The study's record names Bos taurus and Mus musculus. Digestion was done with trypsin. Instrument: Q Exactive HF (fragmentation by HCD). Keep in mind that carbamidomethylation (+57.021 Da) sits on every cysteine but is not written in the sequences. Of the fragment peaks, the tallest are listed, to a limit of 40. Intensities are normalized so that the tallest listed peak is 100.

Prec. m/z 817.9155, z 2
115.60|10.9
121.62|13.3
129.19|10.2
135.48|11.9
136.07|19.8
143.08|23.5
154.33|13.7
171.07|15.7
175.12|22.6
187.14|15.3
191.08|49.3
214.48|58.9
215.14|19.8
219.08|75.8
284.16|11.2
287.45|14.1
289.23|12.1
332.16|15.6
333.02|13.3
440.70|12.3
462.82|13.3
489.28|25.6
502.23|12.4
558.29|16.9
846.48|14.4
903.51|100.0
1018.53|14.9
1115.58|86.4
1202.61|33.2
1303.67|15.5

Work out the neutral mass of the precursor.
1633.816 Da; that is (m/z − 1.00728) times 2.

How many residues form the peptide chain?
15 residues.

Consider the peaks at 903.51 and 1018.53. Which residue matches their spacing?
The difference is 115.02, which corresponds to aspartate (D), residue mass 115.03.

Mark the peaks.
175.12 y1
187.14 internal-LT-CO
191.08 a2
215.14 internal-LT
219.08 b2
332.16 b3
489.28 y4
502.23 b5-H2O
558.29 y10 2+
846.48 y7
903.51 y8
1018.53 y9
1115.58 y10
1202.61 y11
1303.67 y12

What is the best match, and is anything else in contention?
SMLTSPDGPFINLSR
Est. probability: 99%

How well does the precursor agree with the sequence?
Calculated m/z 817.9140 implies an error of +1.9 ppm.

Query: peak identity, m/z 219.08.
It is b2 at m/z 219.08: the first 2 residues (SM), charge 1+.

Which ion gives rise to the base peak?
m/z 903.51 is due to y8, that is, the last 8 residues (GPFINLSR), charge 1+.

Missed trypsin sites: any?
There are none.